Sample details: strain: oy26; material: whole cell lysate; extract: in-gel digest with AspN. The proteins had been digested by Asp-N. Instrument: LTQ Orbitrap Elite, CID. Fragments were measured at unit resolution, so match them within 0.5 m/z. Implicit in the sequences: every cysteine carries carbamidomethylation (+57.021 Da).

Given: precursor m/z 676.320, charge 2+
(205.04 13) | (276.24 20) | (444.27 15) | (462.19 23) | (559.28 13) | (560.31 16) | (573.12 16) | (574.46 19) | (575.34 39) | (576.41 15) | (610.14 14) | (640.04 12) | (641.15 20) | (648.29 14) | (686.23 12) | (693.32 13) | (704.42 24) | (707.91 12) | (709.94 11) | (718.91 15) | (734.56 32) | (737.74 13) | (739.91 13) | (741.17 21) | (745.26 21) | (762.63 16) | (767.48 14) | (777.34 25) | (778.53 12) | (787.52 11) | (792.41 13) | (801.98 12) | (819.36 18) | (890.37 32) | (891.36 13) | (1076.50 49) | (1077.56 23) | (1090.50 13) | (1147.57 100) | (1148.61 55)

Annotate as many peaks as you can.
1147.57 -> b10, 1148.61 -> b10 13C, 1076.50 -> b9, 575.34 -> b5, 890.37 -> y7, 777.34 -> y6, 704.42 -> b6, 462.19 -> y3 or b4, 1077.56 -> b9 13C, 276.24 -> y2, 574.46 -> b10++, 819.36 -> b7, 576.41 -> b5 13C, 444.27 -> b4-H2O, 648.29 -> y5, 205.04 -> y1, 1090.50 -> y9-H2O, 891.36 -> y7 13C, 778.53 -> y6 13C

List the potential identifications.
DKAFIEDAWAW 99%

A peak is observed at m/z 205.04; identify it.
The m/z 205.04 peak is y1, meaning the last residue (W), charge 1+.

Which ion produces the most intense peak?
m/z: 1147.57 | Ion: b10 | Description: the first 10 residues (DKAFIEDAWA), charge 1+

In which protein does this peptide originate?
Elongation factor 1-gamma (tef3, P40921), residues 383 to 393.